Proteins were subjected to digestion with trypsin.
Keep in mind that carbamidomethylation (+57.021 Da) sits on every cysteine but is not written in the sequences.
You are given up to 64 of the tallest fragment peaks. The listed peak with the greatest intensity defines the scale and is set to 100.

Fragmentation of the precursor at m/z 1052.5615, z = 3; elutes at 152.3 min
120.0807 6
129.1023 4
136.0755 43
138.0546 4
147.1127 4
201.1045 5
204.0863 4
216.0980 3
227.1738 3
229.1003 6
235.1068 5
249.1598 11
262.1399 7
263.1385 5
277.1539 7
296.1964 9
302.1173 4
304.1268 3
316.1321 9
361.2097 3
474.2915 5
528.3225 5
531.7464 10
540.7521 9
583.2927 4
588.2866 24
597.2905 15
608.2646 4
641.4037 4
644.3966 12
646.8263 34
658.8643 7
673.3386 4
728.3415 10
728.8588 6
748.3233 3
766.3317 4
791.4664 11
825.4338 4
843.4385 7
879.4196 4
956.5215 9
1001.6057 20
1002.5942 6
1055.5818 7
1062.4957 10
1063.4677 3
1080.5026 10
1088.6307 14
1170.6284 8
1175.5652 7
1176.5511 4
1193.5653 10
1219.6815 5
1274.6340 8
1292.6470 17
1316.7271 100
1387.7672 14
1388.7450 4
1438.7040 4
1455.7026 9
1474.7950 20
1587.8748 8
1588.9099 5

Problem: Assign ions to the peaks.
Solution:
147.1127 y1
262.1399 y2
361.2097 y3
474.2915 y4
644.3966 y6
791.4664 y7
1001.6057 y9
1088.6307 y10
1219.6815 y11
1316.7271 y12
658.8643 y12^2
1387.7672 y13
1474.7950 y14
1587.8748 y15
235.1068 b2
608.2646 b6
766.3317 b8
879.4196 b9
1080.5026 b11
1193.5653 b12
1292.6470 b13
1455.7026 b14
129.1023 y1-18
304.1268 b3-18
748.3233 b8-18
1062.4957 b11-18
1063.4677 b11-17
1175.5652 b12-18
1176.5511 b12-17
1274.6340 b13-18
1438.7040 b14-17
201.1045 internal-PM-28
216.0980 internal-SQ
227.1738 internal-II
229.1003 internal-PM
249.1598 internal-YI-28
263.1385 internal-VY
277.1539 internal-YI
316.1321 internal-PMS
641.4037 internal-PLFGLL
673.3386 internal-PMSPLF
120.0807 immonium F
136.0755 immonium Y

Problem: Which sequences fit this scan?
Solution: FSSQSASAINSIVYIISAPMSPLFGLLVDK
Assignment confidence: 99%

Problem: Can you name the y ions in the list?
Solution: y1, y2, y3, y4, y6, y7, y9, y10, y11, y12, y13, y14 and y15.

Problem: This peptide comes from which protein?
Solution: Lysosomal dipeptide transporter MFSD1 (Mfsd1, Q9DC37), residues 296 to 325.

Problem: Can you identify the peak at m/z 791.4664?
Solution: m/z 791.4664 is y7: the last 7 residues (FGLLVDK), charge 1+.

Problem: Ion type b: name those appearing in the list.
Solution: b2, b6, b8, b9, b11, b12, b13 and b14.